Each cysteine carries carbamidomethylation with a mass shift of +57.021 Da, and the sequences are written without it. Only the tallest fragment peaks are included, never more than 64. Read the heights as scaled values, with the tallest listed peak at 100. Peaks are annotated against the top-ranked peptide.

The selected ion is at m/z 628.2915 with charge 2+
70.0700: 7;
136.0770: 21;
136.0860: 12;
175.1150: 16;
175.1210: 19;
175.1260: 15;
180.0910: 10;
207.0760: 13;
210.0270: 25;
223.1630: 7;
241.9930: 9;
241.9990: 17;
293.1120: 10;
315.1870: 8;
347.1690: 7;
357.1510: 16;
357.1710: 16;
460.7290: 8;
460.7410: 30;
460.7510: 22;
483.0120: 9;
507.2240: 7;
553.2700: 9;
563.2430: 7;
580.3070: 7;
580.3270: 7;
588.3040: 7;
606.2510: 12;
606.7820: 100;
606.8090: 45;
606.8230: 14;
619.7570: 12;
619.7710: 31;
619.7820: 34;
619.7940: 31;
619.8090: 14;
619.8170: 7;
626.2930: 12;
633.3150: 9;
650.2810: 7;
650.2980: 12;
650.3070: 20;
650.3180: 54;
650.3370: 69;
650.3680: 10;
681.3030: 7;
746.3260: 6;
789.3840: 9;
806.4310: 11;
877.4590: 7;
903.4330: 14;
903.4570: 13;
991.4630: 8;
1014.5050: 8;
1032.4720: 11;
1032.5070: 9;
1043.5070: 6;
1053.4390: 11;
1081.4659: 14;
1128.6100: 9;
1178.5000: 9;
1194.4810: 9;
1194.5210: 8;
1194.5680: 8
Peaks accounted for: 175.1210 is y1 +R; 553.2700 is y5; 650.3180 is y6 +P; 806.4310 is y7 +R; 460.7410 is y8^2 +N; 207.0760 is b1 +[+43.0058]-Y; 606.2510 is b4 +ENR; 1081.4659 is b9; 903.4330 is y8-NH3; 1032.4720 is y9-NH3; 619.7820 is parent-NH3^2; 136.0770 is imm. Y
Rank 1: [+43.0058]-YENRPGGYTR
Est. probability: 0.85
Other candidates: another sequence or form, 0.15
Modifications: carbamylation on the N-terminus
Calculated mass: 1254.5741 Da
Precursor mass error: -4.5 ppm
Explained intensity: 24%
Backbone bonds with an ion: 6 of 9
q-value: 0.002
From protein: Large ribosomal subunit protein bL17 (rplQ, A0A2U8NMD8)
Precursor neutral mass: 1254.568 Da
Stretches of unproven order: G6-T9

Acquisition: The biological material was derived from Streptomyces globisporus. Proteolytic enzyme: trypsin. Run on TripleTOF 5600.